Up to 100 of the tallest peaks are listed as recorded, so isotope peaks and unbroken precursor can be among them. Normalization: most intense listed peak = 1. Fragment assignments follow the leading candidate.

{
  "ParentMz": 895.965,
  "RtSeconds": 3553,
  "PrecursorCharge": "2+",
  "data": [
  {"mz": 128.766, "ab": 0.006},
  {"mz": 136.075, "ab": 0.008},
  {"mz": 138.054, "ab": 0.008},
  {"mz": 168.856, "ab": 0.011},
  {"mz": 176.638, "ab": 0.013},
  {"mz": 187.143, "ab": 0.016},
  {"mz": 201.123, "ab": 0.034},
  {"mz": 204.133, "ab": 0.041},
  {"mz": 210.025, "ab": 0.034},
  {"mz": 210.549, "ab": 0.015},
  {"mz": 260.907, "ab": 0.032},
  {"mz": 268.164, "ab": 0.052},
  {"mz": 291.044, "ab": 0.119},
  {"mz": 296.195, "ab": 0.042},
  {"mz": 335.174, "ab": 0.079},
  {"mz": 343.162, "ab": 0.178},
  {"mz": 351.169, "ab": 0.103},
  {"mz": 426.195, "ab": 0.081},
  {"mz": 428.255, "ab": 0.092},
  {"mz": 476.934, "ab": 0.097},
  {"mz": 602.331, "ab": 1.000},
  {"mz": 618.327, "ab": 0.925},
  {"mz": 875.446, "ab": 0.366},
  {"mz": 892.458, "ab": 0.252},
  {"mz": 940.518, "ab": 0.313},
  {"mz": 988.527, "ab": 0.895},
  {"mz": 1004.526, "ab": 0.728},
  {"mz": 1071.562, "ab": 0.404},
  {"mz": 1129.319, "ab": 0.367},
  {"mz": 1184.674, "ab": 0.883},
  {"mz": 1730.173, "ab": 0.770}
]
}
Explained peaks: 204.133 is y2, 335.174 is y3, 602.331 is y6, 875.446 is y8, 988.527 is y9, 201.123 is b2, 1071.562 is y10-CH4SO, 296.195 is b3-H2O, 268.164 is internal PAV, 343.162 is internal IND
Potential peptides: {"VTINDLM[Oxidation]LC[Carbamidomethyl]LPAVMGK": "probable, 90%"}
Calculated mass: 1789.9140 Da; Bond coverage: 6 of 15; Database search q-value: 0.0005; Precursor neutral mass: 1789.915 Da; Order taken from the database: V1-T2, I3-M7, C9-L10, P11-V13, G15-K16

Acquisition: Digestion enzyme: trypsin. Spectra were acquired on Q Exactive.